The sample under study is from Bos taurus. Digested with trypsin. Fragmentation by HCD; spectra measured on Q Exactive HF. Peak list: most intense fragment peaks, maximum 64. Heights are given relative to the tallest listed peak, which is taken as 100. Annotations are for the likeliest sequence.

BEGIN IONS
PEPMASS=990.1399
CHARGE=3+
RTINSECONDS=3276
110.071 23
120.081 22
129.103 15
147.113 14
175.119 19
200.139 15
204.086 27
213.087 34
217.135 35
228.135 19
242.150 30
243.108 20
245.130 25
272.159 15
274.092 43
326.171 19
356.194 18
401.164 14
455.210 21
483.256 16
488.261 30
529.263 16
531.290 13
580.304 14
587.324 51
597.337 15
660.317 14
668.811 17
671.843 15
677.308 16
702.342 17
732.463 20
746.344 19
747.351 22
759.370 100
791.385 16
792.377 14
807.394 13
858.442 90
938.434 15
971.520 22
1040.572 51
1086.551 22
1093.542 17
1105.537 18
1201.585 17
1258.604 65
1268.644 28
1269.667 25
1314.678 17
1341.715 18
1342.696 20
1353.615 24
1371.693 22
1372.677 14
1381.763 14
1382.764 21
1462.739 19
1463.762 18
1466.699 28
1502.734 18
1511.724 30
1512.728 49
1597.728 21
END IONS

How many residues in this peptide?
The peptide is 29 residues long.

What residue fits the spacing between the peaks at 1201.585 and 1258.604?
They sit 57.019 apart, and that matches glycine (G) (residue mass 57.021).

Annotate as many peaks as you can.
175.119 = y1+ | 488.261 = y5+ | 587.324 = y6+ | 702.342 = y7+ | 759.370 = y8+ | 858.442 = y9+ | 971.520 = y10+ | 1086.551 = y11+ | 1201.585 = y12+ | 1258.604 = y13+ | 1371.693 = y14+ | 1502.734 = y15+ | 272.159 = b3+ | 529.263 = b5+ | 1353.615 = b13+ | 677.308 = b13++ | 1466.699 = b14+ | 1597.728 = b15+ | 1105.537 = b21++ | 217.135 = internal IM-CO | 242.150 = internal LQ | 245.130 = internal IM | 401.164 = internal IGDD | 110.071 = Imm-H

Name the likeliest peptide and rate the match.
SALQEMGVEAHEAIMIGDDIVGDVGGAQR [high]

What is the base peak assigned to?
m/z 759.370 is identified as y8+, representing the last 8 residues (GDVGGAQR), charge 1+.

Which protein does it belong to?
Phospholysine phosphohistidine inorganic pyrophosphate phosphatase (LHPP, Q0VD18), residues 197 to 225.

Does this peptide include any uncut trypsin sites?
Zero.